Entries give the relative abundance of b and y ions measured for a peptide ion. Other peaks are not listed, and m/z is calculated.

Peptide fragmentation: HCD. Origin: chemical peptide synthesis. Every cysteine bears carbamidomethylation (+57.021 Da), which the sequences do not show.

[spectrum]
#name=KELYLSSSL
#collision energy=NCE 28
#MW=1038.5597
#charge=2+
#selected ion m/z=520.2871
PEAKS
132.1019	649 y1+
219.1339	999 y2+
258.1448	90 b2+
306.1660	170 y3+
324.1918	70 b5++
367.7078	90 b6++
371.2289	230 b3+
393.1980	260 y4+
506.2820	100 y5+
534.2922	270 b4+
647.3763	430 b5+
669.3454	40 y6+
734.4083	210 b6+
821.4404	250 b7+
908.4724	290 b8+

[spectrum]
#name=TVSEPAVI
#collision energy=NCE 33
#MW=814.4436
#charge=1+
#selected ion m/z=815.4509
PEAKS
201.1234	290 b2+
231.1703	390 y2+
288.1554	130 b3+
302.2074	40 y3+
399.2602	999 y4+
417.1980	120 b4+
585.2878	110 b6+

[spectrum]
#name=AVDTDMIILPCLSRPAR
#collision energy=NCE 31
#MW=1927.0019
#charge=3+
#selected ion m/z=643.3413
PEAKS
171.1128	288 b2+
175.1190	124 y1+
286.1397	144 b3+
343.2088	51 y3+
387.1874	51 b4+
430.2320	10 y7++
478.7584	319 y8++
502.2144	62 b5+
535.3004	299 y9++
591.8424	752 y10++
648.3845	577 y11++
713.9047	669 y12++
746.3389	21 b7+
771.4182	679 y13++
821.9420	391 y14++
859.4567	21 y7+
879.4555	999 y15++
956.5095	93 y8+
1182.6776	10 y10+

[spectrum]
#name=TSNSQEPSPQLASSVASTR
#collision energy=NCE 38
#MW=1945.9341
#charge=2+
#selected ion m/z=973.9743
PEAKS
175.1190	60 y1+
189.0870	70 b2+
276.1666	30 y2+
303.1299	40 b3+
363.1987	80 y3+
390.1619	90 b4+
434.2358	110 y4+
518.2205	30 b5+
533.3042	40 y5+
558.8040	70 y11++
602.3200	10 y12++
620.3362	70 y6+
647.2631	30 b6+
707.3682	180 y7+
778.4053	200 y8+
779.3970	50 y15++
891.4894	150 y9+
1019.5480	40 y10+
1116.6007	340 y11+
1203.6328	80 y12+
1300.6855	999 y13+
1429.7281	100 y14+

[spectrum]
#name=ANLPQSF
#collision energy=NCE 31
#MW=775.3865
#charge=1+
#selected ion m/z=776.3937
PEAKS
166.0863	40 y1+
186.0873	270 b2+
253.1183	30 y2+
299.1714	90 b3+
381.1768	90 y3+
396.2242	20 b4+
478.2296	999 y4+
524.2827	20 b5+
591.3137	110 y5+
611.3148	20 b6+

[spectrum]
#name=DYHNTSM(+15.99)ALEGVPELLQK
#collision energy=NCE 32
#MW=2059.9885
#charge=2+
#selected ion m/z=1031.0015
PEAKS
147.1128	120 y1+
275.1714	140 y2+
388.2554	210 y3+
416.1565	350 b3+
501.3395	190 y4+
530.1994	190 b4+
618.2535	100 b11++
631.2471	140 b5+
727.4349	999 y6+
865.3145	80 b7+
883.5247	160 y8+
891.9564	90 y16++
936.3516	120 b8+
973.4880	50 y17++
1012.5673	200 y9+
1049.4357	130 b9+
1125.6514	60 y10+
1178.4783	90 b10+
1196.6885	70 y11+
1235.4998	180 b11+
1334.5681	330 b12+
1430.7560	60 y13+
1531.8036	100 y14+
1645.8466	60 y15+

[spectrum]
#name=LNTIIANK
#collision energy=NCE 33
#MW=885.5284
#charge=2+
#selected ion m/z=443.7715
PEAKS
147.1128	460 y1+
228.1343	579 b2+
261.1557	639 y2+
329.1819	360 b3+
332.1928	889 y3+
442.2660	80 b4+
445.2769	999 y4+
558.3610	340 y5+
659.4086	549 y6+
773.4516	340 y7+

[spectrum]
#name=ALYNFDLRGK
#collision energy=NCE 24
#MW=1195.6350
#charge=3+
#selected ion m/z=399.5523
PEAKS
185.1284	120 b2+
204.1343	10 y2+
237.1634	80 y4++
360.2354	20 y3+
368.2110	50 y6++
425.2325	200 y7++
473.3195	100 y4+
506.7642	999 y8++
563.3062	140 y9++
588.3464	130 y5+
735.4148	230 y6+
849.4577	110 y7+

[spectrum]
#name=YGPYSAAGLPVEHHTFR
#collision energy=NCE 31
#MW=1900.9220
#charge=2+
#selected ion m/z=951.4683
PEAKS
175.1190	40 y1+
221.0921	10 b2+
318.1448	90 b3+
322.1874	30 y2+
423.2350	60 y3+
481.2082	10 b4+
511.7620	60 y8++
560.2939	100 y4+
568.2402	20 b5+
596.8147	10 y10++
632.3333	50 y11++
639.2773	20 b6+
667.8518	20 y12++
697.3528	170 y5+
710.3144	20 b7+
711.3679	30 y13++
767.3359	30 b8+
826.3954	70 y6+
841.4259	100 y15++
869.9366	40 y16++
880.4199	40 b9+
925.4639	20 y7+
1022.5167	999 y8+
1135.6007	120 y9+
1192.6222	440 y10+
1263.6593	380 y11+
1334.6964	250 y12+
1342.6426	10 b13+
1421.7284	230 y13+
1584.7917	50 y14+

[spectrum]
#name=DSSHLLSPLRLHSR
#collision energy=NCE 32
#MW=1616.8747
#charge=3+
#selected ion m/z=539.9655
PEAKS
175.1190	110 y1+
203.0663	37 b2+
262.1510	12 y2+
399.2099	12 y3+
427.1572	171 b4+
439.7696	85 y7++
483.2856	292 y8++
539.8276	999 y9++
596.3697	999 y10++
653.3253	24 b6+
664.8991	244 y11++
708.4152	122 y12++

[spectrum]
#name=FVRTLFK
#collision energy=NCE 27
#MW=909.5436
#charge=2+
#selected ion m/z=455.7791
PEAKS
147.1128	999 y1+
247.1441	70 b2+
294.1812	430 y2+
309.1921	60 b5++
332.7107	10 y5++
382.2449	60 y6++
403.2452	90 b3+
407.2653	20 y3+
504.2929	80 b4+
508.3130	40 y4+
617.3770	629 b5+
664.4141	160 y5+
763.4825	70 y6+
764.4454	919 b6+